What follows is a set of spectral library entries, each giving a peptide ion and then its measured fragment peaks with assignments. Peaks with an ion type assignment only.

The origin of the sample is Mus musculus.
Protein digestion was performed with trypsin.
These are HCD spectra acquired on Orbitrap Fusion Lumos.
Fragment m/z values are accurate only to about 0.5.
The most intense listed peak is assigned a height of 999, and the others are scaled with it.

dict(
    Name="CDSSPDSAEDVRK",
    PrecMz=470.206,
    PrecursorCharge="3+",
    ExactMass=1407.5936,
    ions=[(129.1, 999, "y1-H2O"), (147.1, 249, "y1"), (191.2, 233, "a2"), (219.1, 212, "b2"), (339.6, 216, "y9^3"), (402.4, 409, "y3"), (460.5, 213, "y8^2"), (499.9, 229, "y9-H2O^2"), (509.0, 957, "y9^2"), (552.4, 250, "y10^2"), (646.4, 275, "y5"), (804.4, 390, "y7"), (919.5, 288, "y8")]
)
Match confidence: 99%

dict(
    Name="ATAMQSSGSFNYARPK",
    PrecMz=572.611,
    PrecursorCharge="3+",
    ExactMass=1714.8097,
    ions=[(145.1, 594, "a2"), (147.1, 587, "y1"), (155.1, 565, "b2-H2O"), (173.2, 620, "b2"), (226.2, 999, "b3-H2O or y2-H2O"), (471.4, 729, "y4"), (563.6, 861, "y10^2"), (634.4, 420, "y5"), (671.5, 525, "y12^2"), (748.4, 690, "y6"), (749.4, 422, "y6+i"), (772.5, 829, "y14^2"), (1213.6, 524, "y11")]
)
Match confidence: 99%

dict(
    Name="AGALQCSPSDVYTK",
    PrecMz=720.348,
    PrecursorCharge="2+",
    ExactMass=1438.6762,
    ions=[(129.1, 436, "b2"), (147.1, 346, "y1"), (200.2, 999, "b3"), (248.2, 190, "y2"), (285.2, 442, "a4"), (296.2, 179, "b4-NH3"), (313.3, 368, "b4"), (411.2, 550, "y3"), (510.4, 326, "y4"), (555.4, 202, "y10-H2O^2"), (711.2, 351, "prec-H2O^2"), (809.4, 668, "y7"), (810.4, 243, "y7+i"), (896.5, 484, "y8"), (897.4, 198, "y8+i"), (999.5, 920, "y9"), (1000.5, 404, "y9+i"), (1127.5, 427, "y10"), (1128.6, 164, "y10+i")]
)
Match confidence: 99%

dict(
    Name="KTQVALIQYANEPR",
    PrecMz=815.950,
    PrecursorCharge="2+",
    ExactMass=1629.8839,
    ions=[(212.2, 175, "b2-H2O"), (213.2, 237, "b2-NH3"), (230.2, 231, "b2"), (272.2, 506, "y2"), (341.1, 156, "b3-NH3"), (358.1, 145, "b3"), (429.2, 256, "a4"), (439.4, 137, "y7^2 or b4-H2O"), (457.2, 129, "b4"), (515.4, 138, "y4"), (528.2, 172, "b5"), (586.2, 240, "y5"), (641.4, 226, "b6"), (749.4, 307, "y6"), (754.4, 195, "b7"), (877.4, 621, "y7"), (990.5, 646, "y8"), (991.5, 184, "y8+i"), (1103.6, 503, "y9"), (1104.6, 220, "y9+i"), (1174.6, 999, "y10"), (1175.6, 265, "y10+i"), (1273.7, 389, "y11"), (1401.8, 268, "y12"), (1502.7, 181, "y13"), (1503.8, 147, "y13+i")]
)
Match confidence: 99%